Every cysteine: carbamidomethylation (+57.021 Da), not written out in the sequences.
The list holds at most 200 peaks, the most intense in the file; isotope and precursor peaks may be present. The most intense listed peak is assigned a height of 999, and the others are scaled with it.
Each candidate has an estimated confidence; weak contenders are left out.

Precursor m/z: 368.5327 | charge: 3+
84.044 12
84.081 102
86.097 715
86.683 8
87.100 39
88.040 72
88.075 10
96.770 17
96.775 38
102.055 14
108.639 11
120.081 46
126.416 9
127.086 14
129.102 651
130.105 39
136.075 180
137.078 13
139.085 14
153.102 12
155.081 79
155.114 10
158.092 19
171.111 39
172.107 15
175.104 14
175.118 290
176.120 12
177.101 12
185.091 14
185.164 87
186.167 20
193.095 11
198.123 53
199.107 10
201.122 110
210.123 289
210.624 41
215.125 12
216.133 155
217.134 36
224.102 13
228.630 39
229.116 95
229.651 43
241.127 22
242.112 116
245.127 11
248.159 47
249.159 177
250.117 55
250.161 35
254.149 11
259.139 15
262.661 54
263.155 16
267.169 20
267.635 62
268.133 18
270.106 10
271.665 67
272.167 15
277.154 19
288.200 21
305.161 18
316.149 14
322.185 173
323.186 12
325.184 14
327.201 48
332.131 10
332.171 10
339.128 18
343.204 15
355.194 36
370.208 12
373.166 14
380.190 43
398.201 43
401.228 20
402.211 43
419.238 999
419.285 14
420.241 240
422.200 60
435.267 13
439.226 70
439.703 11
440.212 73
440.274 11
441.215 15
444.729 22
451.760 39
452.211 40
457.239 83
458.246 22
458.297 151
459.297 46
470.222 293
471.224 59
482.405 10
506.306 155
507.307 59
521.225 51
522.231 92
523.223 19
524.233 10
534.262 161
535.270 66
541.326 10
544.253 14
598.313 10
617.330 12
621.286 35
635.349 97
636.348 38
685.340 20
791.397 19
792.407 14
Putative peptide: SKPGSIDPFR
Conf.: 0.98
Formula: C49H78N14O15
Intensity explained: 61%
Cleavages seen: 8 of 9
Specificity: one end was not made by the enzyme
Residues the ladder does not order: S1-K2
Peak annotations: Imm-K-NH3 = 84.081 | Imm-L/I = 86.097 | Imm-L/I 13C = 87.100 | Imm-D = 88.040 | Imm-F = 120.081 | int. PG-CO = 127.086 | int. PG = 155.081 | y1-NH3 = 158.092 | y1 = 175.118 | y1 13C = 176.120 | b2-H2O = 198.123 | b2-NH3 = 199.107 | int. SI = 201.122 | y3^2 = 210.123 | y3^2 13C = 210.624 | b2 = 216.133 | int. PF-CO = 217.134 | int. PGS-H2O = 224.102 | int. ID = 229.116 | int. PGS = 242.112 | int. PF = 245.127 | y4^2 = 267.635 | b6-NH3^2 = 277.154 | y2-NH3 = 305.161 | int. SID = 316.149 | y2 = 322.185 | y2 13C = 323.186 | int. PGSI = 355.194 | b4 = 370.208 | y3-H2O = 401.228 | y3-NH3 = 402.211 | y3 = 419.238 | y3 13C = 420.241 | b5-H2O = 439.226 | b5-NH3 = 440.212 | b5-NH3 13C = 441.215 | y8^2 = 444.729 | b5 = 457.239 | b5 13C = 458.246 | int. PGSID = 470.222 | int. PGSID 13C = 471.224 | y4 = 534.262 | y4 13C = 535.270 | b7 = 685.340 | y7 = 791.397 | y7 13C = 792.407

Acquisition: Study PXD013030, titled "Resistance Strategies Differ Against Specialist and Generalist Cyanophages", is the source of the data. The sample: organism: Synechococcus; treatment: cyanophage infection. Proteins were subjected to digestion with trypsin. The instrument was Q Exactive, and the fragmentation method was HCD.